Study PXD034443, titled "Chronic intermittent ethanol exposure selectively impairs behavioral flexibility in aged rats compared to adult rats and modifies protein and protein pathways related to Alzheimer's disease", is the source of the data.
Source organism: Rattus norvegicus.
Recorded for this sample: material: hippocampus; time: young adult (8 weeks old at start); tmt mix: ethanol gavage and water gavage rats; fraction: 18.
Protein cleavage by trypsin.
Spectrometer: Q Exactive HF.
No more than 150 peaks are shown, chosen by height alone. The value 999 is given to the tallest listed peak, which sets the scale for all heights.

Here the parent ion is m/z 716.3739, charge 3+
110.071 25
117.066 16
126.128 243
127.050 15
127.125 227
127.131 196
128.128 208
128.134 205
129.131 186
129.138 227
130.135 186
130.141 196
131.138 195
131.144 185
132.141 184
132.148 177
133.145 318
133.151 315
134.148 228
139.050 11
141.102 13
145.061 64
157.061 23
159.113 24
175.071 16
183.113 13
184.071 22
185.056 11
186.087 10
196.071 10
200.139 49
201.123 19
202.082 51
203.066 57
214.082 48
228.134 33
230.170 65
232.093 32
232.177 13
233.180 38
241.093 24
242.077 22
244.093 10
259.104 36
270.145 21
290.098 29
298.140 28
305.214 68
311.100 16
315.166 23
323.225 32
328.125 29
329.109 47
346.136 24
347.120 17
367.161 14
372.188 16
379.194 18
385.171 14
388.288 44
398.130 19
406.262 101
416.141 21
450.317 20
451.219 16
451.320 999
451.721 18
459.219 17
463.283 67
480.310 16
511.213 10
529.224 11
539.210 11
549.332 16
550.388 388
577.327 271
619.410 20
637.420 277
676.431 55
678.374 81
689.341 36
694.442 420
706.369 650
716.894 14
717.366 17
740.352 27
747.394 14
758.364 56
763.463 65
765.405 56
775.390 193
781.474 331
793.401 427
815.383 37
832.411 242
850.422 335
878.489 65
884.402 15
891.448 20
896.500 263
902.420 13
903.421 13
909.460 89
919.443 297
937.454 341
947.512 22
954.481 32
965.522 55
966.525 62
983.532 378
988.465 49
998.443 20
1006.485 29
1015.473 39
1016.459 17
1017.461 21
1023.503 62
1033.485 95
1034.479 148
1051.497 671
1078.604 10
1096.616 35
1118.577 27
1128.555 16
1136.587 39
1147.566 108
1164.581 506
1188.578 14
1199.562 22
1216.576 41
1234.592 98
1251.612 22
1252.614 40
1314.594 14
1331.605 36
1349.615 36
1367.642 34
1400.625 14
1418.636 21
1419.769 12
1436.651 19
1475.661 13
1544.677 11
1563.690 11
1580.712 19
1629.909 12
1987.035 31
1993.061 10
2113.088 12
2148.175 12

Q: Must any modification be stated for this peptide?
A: Yes. To report: a TMTpro tag on the N-terminus and a TMTpro tag on K16.

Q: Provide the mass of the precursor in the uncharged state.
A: 2146.100 Da, obtained as 3 × (m/z − 1.00728).

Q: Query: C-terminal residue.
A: K = lysine.

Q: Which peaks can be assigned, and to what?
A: 451.320 [y1+ +K(tmtpro)]; 550.388 [y2+ +V]; 637.420 [y3+ +S]; 694.442 [y4+ +G]; 781.474 [y5+ +S]; 896.500 [y6+ +D]; 983.532 [y7+ +S]; 1096.616 [y8+ +L]; 406.262 [b1+ +(tmtpro)-T]; 463.283 [b2+ +G]; 577.327 [b3+ +N]; 706.369 [b4+ +E]; 793.401 [b5+ +S]; 850.422 [b6+ +G]; 937.454 [b7+ +S]; 1051.497 [b8+ +N]; 1164.581 [b9+ +L]; 1251.612 [b10+ +S]; 619.410 [y3-H2O+]; 676.431 [y4-H2O+]; 763.463 [y5-H2O+]; 878.489 [y6-H2O+]; 965.522 [y7-H2O+]; 1078.604 [y8-H2O+]; 689.341 [b4-NH3+]; 775.390 [b5-H2O+]; 832.411 [b6-H2O+]; 919.443 [b7-H2O+]; 1033.485 [b8-H2O+]; 1034.479 [b8-NH3+]; 1234.592 [b10-NH3+]; 1349.615 [b11-NH3+]; 1436.651 [b12-NH3+]; 1580.712 [b14-NH3+]; 549.332 [a3+]; 678.374 [a4+]; 765.405 [a5+]; 909.460 [a7+]; 1023.503 [a8+]; 1136.587 [a9+]; 117.066 [internal-SG-CO]; 127.050 [internal-SG-H2O]; 145.061 [internal-SG]; 175.071 [internal-SD-CO]; 183.113 [internal-LS-H2O]; 184.071 [internal-SN-H2O]; 185.056 [internal-SD-H2O]; 200.139 [internal-NL-CO]; 201.123 [internal-LS]; 202.082 [internal-SN]; 203.066 [internal-SD]; 214.082 [internal-SGS-H2O]; 228.134 [internal-NL]; 232.093 [internal-SGS]; 241.093 [internal-GSN-H2O]; 244.093 [internal-NE]; 259.104 [internal-GSN]; 290.098 [internal-SDS]; 315.166 [internal-SNL]; 346.136 [internal-SGSN]; 347.120 [internal-SDSG]; 372.188 [internal-GSNL]; 305.214 [intact tag]; 126.128 [reporter]; 127.125 [reporter]; 127.131 [reporter]; 128.128 [reporter]; 128.134 [reporter]; 129.131 [reporter]; 129.138 [reporter]; 130.135 [reporter]; 130.141 [reporter]; 131.138 [reporter]; 131.144 [reporter]; 132.141 [reporter]; 132.148 [reporter]; 133.145 [reporter]; 133.151 [reporter]; 134.148 [reporter]; 966.525 [y7-H2O+ 13C]

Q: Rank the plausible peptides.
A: (tmtpro)-TGNESGSNLSDSGSVK(tmtpro) (near certain, 99%)

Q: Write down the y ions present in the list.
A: y1, y2, y3, y4, y5, y6, y7 and y8.